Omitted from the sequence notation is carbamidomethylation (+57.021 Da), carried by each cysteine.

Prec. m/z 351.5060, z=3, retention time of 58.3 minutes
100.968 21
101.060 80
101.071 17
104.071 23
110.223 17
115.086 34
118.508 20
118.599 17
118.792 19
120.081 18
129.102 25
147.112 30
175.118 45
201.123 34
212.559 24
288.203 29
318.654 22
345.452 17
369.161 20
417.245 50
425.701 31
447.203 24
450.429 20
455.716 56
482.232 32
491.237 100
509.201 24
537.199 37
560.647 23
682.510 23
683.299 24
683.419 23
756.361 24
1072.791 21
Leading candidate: AAGADLVELR plus a calcium ion in place of two protons (+37.947 Da), site not determined, 0.90
Measured neutral mass: 1051.496 Da
Fragment annotation: y1 at 175.118; y2 at 288.203; y3 at 417.245; y8²⁺ at 455.716; y9²⁺ at 491.237; b6 at 537.199; y8-NH3²⁺ at 447.203; y9-H2O²⁺ at 482.232; a2 at 115.086; a6 at 509.201

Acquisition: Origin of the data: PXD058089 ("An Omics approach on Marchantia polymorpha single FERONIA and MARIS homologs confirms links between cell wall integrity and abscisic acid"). The sample was prepared from Marchantia polymorpha. Experimental condition: run type: fraction series; material: thallus with rhizoids; pooled conditions: Tak-1, Tak-2, Mpfer-1, Mpmri-1; extract: strong cation exchange fractionation; fraction: SCX fraction 6. Cleavage enzyme: trypsin. Which instrument and fragmentation? Q Exactive Plus and HCD.